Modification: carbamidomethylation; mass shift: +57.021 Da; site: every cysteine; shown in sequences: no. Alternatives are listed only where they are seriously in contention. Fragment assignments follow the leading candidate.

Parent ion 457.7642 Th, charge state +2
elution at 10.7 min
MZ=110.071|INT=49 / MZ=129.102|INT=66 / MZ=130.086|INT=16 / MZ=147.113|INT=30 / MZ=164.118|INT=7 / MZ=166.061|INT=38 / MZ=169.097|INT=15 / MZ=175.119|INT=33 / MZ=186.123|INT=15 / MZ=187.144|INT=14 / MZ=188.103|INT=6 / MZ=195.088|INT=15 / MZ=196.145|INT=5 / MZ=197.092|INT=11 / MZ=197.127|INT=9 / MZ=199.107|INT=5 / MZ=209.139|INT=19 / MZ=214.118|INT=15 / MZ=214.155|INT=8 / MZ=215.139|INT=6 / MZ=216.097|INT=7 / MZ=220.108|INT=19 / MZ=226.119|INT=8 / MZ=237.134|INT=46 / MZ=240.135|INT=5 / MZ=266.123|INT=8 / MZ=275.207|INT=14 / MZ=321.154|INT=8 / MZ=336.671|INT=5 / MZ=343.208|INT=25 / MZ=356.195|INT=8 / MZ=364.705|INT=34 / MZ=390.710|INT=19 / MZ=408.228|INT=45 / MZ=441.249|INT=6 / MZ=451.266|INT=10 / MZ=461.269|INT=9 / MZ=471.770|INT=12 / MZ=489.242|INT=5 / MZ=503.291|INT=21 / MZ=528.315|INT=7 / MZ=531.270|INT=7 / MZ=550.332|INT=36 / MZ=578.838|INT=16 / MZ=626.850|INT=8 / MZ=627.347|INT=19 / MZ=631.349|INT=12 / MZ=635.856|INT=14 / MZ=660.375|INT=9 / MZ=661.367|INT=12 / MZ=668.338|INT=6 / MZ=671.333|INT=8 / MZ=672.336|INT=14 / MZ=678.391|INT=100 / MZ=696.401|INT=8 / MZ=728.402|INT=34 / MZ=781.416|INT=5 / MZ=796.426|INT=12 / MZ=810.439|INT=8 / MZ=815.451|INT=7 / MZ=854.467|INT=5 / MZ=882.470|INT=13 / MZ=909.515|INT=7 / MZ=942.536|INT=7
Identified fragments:
- 110.071: Imm-H
- 175.119: y1+
- 209.139: a2+
- 237.134: b2+
- 321.154: y2-NH3+
- 408.228: y6++
- 451.266: y3+
- 550.332: y4+
- 661.367: y5-NH3+
- 678.391: y5+
- 815.451: y6+
Best hit: VHQVLYR [confident, 99%]
Monoisotopic mass: 913.5134 Da | Backbone bonds with an ion: 5 of 6 | Source protein: Thiosulfate sulfurtransferase (TST, P00586) | Position in protein: 2-8 | Species: Bos taurus

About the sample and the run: Species: Bos taurus. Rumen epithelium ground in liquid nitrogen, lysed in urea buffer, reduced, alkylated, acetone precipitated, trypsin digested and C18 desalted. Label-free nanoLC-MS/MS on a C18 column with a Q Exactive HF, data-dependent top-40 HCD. The protease here was trypsin. Which instrument and fragmentation? Q Exactive HF and HCD.